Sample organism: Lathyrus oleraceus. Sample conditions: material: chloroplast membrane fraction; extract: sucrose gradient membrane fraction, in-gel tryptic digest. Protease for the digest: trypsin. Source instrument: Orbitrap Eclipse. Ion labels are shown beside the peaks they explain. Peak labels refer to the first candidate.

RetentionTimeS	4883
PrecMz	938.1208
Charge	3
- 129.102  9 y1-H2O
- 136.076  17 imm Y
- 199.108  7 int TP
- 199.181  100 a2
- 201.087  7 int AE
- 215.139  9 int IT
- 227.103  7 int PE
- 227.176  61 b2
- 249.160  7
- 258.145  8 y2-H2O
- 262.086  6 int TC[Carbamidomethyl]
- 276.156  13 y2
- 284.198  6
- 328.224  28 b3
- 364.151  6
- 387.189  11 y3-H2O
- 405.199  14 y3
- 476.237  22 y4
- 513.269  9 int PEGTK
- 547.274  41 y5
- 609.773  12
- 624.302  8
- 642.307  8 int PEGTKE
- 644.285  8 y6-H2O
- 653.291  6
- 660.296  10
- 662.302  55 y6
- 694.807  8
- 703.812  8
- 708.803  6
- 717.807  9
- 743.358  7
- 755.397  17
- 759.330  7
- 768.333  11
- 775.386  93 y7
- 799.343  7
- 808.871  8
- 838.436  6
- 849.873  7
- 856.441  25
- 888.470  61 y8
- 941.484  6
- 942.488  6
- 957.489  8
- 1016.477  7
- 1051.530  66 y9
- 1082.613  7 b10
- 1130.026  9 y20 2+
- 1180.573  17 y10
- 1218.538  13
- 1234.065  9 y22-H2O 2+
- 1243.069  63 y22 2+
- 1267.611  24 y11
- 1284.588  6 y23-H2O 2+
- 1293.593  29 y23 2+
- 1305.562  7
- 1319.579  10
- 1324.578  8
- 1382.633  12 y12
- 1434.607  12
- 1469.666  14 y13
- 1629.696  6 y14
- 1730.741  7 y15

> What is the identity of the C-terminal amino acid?
The residue is lysine (K).

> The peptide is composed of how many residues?
Number of residues: 25.

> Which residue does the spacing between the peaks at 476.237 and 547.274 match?
Between the peaks lies a gap of 71.037, matching alanine (A), for which the residue mass is 71.037.

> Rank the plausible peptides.
1) LITPEGTKEITC[Carbamidomethyl]SDSEYILDAAEEK [0.99]

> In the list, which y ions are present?
y2, y3, y4, y5, y6, y7, y8, y9, y10, y11, y12, y13, y14, y15, y20, y22 and y23.